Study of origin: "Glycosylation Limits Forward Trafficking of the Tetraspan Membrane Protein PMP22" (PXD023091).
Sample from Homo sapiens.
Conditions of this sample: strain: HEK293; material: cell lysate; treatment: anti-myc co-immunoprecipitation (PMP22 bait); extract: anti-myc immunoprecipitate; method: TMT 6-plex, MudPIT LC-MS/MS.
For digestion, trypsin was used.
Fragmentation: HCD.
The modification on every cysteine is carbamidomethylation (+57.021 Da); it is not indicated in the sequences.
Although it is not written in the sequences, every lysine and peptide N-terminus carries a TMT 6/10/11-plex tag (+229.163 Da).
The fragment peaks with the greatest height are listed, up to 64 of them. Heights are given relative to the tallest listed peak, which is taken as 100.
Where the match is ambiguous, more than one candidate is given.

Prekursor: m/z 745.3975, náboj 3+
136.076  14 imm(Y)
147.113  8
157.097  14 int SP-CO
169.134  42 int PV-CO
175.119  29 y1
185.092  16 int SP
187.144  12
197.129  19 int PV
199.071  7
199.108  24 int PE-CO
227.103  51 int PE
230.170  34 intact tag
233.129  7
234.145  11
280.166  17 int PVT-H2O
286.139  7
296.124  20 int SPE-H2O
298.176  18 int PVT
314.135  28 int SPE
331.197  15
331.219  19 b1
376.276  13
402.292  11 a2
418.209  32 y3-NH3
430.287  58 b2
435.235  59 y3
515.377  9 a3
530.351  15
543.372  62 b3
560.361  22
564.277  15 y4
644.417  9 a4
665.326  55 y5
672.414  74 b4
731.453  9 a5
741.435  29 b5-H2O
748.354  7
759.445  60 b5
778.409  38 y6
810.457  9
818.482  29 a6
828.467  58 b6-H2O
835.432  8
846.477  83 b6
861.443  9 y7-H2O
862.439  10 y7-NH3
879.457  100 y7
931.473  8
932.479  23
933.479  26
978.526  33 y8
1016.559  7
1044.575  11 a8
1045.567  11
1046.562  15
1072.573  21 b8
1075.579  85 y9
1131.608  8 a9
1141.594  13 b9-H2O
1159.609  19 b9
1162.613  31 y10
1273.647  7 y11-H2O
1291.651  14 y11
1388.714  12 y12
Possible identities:
#1 TVIESSPESPVTITEPYR, 99%
Mods: only the fixed ones; Mass error: +1.2 ppm; Backbone bonds with an ion: 16 of 17; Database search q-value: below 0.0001; Protein's organism: Homo sapiens